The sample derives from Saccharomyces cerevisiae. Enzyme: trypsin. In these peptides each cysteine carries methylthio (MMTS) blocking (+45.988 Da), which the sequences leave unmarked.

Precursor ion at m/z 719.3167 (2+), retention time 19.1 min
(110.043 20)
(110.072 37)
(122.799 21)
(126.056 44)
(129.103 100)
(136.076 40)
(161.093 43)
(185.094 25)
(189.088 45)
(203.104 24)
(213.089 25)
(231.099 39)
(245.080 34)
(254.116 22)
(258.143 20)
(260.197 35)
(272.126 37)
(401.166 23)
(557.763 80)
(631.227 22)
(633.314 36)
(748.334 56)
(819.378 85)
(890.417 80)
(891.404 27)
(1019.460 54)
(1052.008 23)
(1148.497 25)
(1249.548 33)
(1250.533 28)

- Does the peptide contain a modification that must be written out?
  No modifications to list.

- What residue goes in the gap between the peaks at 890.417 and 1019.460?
  The gap is 129.043, which matches glutamate (E), residue mass 129.043.

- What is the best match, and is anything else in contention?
  TSTEEAADEDEKI - 0.99

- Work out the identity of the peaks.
  161.093 = a2; 189.088 = b2; 203.104 = internal-TE-28; 213.089 = internal-TE-18; 231.099 = internal-TE; 245.080 = internal-DE; 260.197 = y2; 272.126 = b3-18; 401.166 = b4-18; 633.314 = y5; 748.334 = y6; 819.378 = y7; 890.417 = y8; 1019.460 = y9; 1148.497 = y10; 1249.548 = y11

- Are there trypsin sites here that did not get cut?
  Cleavage did not occur after K12; the total is 1.

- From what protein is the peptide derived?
  Acetolactate synthase small subunit, mitochondrial (ILV6, P25605), residues 285 to 297.